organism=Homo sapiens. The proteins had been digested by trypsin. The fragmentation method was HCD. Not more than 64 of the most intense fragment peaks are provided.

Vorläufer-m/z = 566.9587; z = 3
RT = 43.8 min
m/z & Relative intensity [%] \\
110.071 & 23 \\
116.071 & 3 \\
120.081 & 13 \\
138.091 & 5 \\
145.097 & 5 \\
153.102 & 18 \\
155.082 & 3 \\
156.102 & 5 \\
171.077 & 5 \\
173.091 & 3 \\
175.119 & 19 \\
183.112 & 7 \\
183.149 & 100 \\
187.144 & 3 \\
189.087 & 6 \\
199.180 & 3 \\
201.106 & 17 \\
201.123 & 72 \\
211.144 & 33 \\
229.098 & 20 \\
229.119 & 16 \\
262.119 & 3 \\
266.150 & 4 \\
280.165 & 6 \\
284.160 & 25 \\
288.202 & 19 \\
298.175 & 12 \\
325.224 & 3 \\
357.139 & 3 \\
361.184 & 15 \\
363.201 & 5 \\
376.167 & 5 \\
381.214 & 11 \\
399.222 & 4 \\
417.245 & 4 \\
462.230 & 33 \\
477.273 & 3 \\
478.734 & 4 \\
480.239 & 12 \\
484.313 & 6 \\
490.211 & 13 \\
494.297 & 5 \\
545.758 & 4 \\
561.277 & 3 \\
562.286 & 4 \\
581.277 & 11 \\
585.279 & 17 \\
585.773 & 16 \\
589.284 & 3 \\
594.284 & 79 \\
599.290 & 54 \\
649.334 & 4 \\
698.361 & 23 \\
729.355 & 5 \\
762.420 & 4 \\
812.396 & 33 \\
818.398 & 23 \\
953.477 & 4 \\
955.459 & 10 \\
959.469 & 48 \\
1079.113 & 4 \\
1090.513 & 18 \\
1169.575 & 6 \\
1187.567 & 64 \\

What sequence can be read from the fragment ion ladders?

Converting the precursor at m/z 566.9587 (3+) to neutral mass gives 1697.854 Da.

Beginning at water plus a proton (19.018), read the y ions from the C-terminus:
y1 175.119: +156.101 = R
y(n) 361.184: +186.065 = possibly W, or A + D, or E + G (order not shown)
y(n) 462.230: +101.046 = T
y(n) 599.290: +137.060 = H
y(n) 698.361: +99.071 = V
y(n) 812.396: +114.035 = N
y(n) 959.469: +147.073 = F
y(n) 1090.513: +131.044 = M
y(n) 1187.567: +97.054 = P
From the final y ion to the whole peptide (MH+): 511.29 = residues not identified by this step

The b ions, taken from the N-terminus, build up from a proton (1.007):
b2 211.144: +210.137 = possibly L/I + P (order not shown)
b3 298.175: +87.031 = S
b4 399.222: +101.047 = T

Joining the ladders at b 399.222 and y 1187.567: 113.08 = L/I

These singly charged ions give only part of the sequence: (210.137 Da)STLPMFNVHT(186.065 Da)R. L stands for leucine or isoleucine, which have the same mass.

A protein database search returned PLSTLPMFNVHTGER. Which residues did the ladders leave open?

The gap of 210.137 is PL, calculated 210.137.
The gap of 186.065 is GE, calculated 186.064.
Calculated mass 1697.856 Da; observed 1697.854 Da.

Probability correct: 99%
Marked peaks: a2 = 183.149 | y10 2+ = 594.284 | int. LS = 201.123 | y10 = 1187.567 | y5 = 599.290 | y8 = 959.469 | y7 = 812.396 | b2 = 211.144 | y4 = 462.230 | y6 = 698.361 | imm(H) = 110.071 | int. PM = 229.098 | y1 = 175.119 | y9 = 1090.513 | y10-H2O 2+ = 585.279 | int. PM-CO = 201.106 | y10-NH3 2+ = 585.773 | y3 = 361.184 | imm(F) = 120.081 | int. PMFN = 490.211 | b3 = 298.175 | y8 2+ = 480.239 | y5-H2O = 581.277 | b4-H2O = 381.214 | int. LS-H2O = 183.112 | b3-H2O = 280.165 | int. ST = 189.087 | int. PMF = 376.167 | b5-H2O = 494.297 | int. ST-H2O = 171.077 | y9 2+ = 545.758 | b4 = 399.222 | parent-NH3 3+ = 561.277 | int. PMFNV = 589.284 | int. FN = 262.119